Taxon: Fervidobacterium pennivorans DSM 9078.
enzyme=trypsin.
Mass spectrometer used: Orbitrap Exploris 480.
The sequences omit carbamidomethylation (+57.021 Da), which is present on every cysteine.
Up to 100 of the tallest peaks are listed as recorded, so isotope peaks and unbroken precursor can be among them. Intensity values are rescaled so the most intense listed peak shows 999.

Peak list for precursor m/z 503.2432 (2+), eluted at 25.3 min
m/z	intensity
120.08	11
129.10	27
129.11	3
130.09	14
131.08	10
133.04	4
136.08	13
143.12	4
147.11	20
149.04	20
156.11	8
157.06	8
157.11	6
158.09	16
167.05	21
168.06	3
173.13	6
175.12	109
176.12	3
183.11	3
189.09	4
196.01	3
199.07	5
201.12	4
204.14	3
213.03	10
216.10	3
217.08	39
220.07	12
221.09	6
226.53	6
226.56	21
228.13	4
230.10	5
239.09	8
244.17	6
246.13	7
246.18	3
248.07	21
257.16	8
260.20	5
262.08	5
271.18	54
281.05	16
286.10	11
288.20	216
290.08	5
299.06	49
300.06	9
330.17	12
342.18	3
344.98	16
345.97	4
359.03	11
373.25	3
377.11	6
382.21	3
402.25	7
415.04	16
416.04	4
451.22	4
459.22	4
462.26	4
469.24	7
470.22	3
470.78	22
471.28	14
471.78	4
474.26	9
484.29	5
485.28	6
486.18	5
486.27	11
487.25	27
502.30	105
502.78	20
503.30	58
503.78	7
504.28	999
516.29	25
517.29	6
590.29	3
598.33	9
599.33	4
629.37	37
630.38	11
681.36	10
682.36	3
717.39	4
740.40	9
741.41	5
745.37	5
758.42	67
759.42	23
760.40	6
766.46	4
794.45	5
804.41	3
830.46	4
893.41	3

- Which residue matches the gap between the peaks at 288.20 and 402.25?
  The match is asparagine (N): gap 114.05, residue mass 114.04.

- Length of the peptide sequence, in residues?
  Peptide length = 8 residues.

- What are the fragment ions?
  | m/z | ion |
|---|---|
| 175.12 | y1 |
| 288.20 | y2 |
| 402.25 | y3 |
| 516.29 | y4 |
| 629.37 | y5 |
| 758.42 | y6 |
| 248.07 | b2 |
| 377.11 | b3 |
| 157.11 | y1-H2O |
| 158.09 | y1-NH3 |
| 271.18 | y2-NH3 |
| 740.40 | y6-H2O |
| 220.07 | a2 |
| 228.13 | int. LN |
| 262.08 | int. CE-CO |
| 290.08 | int. CE |
| 342.18 | int. LNN |
| 129.11 | imm(R) |
| 133.04 | imm(C(cam)) |
| 176.12 | y1 13C |
| 517.29 | y4 13C |
| 630.38 | y5 13C |
| 741.41 | y6-H2O 13C |
| 759.42 | y6 13C |

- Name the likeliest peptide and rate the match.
  SCELNNIR (confidence 0.99)

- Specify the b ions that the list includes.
  b2 and b3.

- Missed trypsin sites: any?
  No, none.